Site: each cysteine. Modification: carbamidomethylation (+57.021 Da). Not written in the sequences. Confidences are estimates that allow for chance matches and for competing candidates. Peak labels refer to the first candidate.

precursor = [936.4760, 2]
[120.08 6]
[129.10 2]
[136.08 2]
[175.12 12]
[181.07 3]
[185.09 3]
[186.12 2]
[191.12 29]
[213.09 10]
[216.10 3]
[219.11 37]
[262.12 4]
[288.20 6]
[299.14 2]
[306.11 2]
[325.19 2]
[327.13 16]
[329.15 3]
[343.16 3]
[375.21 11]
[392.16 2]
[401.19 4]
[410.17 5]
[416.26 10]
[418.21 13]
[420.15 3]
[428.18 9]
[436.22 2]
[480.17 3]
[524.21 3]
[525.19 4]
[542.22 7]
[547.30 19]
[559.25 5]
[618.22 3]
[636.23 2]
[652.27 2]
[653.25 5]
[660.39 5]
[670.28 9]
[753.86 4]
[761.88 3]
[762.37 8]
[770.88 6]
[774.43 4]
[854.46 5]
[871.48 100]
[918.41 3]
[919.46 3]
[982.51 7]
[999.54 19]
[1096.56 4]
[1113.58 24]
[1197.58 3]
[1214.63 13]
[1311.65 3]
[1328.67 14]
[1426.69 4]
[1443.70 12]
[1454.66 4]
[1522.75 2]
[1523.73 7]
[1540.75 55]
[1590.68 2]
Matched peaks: 120.08: imm F | 175.12: y1 | 185.09: int. PD-CO | 191.12: a2 | 213.09: int. PD | 216.10: int. NT | 219.11: b2 | 288.20: y2 | 325.19: int. PNI | 327.13: int. PDN | 416.26: y3 | 428.18: int. PDNT | 542.22: int. PDNTN | 547.30: y4 | 660.39: y5 | 670.28: int. PDNTNQ | 761.88: y13-H2O 2+ | 762.37: y13-NH3 2+ | 770.88: y13 2+ | 774.43: y6 | 854.46: y7-NH3 | 871.48: y7 | 982.51: y8-NH3 | 999.54: y8 | 1096.56: y9-NH3 | 1113.58: y9 | 1214.63: y10 | 1311.65: y11-NH3 | 1328.67: y11 | 1426.69: y12-NH3 | 1443.70: y12 | 1522.75: y13-H2O | 1523.73: y13-NH3 | 1540.75: y13
Possible peptides:
#1 AFLPDNTNQPNIMQLR [99%]
PTMs: none; Elemental formula: C81H130N24O25S; Calculated monoisotopic mass: 1870.9360 Da; Explained intensity: 81%; Backbone bonds with an ion: 14 of 15; Protein: Protein transport protein Sec31A (SEC31A, O94979); Residues: 768-783; Species: Homo sapiens; Residues whose order the peaks leave open: A1-F2

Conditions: Species sampled: Homo sapiens. Sample details: clinical group: histologically normal; time: adult; material: monocytes; extract: basic reversed-phase peptide fractionation; method: basic reversed-phase fractionation, LTQ Orbitrap Elite; fraction: 19. The data were collected using HCD fragmentation.